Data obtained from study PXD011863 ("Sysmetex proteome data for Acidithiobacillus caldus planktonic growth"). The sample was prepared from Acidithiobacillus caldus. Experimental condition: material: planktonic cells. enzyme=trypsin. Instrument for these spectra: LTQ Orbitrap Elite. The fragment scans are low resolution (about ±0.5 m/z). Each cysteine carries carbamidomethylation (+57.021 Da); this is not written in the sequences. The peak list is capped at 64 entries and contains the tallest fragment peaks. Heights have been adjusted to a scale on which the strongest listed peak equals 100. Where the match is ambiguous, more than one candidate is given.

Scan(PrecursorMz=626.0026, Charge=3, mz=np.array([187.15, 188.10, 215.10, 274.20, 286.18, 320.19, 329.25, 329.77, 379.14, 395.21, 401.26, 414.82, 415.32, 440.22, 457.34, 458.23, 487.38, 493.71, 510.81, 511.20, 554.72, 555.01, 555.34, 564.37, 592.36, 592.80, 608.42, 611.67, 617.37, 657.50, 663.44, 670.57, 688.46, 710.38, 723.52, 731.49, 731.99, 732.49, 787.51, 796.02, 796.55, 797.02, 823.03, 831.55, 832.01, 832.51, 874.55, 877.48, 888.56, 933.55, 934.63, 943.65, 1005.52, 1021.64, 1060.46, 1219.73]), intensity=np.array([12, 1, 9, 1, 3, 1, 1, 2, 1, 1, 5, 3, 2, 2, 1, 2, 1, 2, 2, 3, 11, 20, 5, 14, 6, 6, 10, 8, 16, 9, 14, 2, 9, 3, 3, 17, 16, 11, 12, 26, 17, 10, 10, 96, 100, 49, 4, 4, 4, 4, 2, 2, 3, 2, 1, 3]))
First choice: TLAEGERVSFEVTRGPK
ID confidence: high, 99%
Molecular formula: C81H134N24O27 | Error: +0.5 ppm | Backbone bonds with an ion: 8 of 16 | Precursor neutral mass: 1874.986 Da | Stretches of unproven order: G5-V8, F10-E11, V12-T13, R14-K17
Explained peaks: a2 187.15, b2 215.10, b3 286.18, y9++ 511.20, y15+++ 555.01, y16+++ 592.36, y6 657.50, b13++ 710.38, y13++ 731.49, y14++ 796.02, y15++ 831.55, y8 933.55, y8 13C 934.63, b9 943.65, b11 1219.73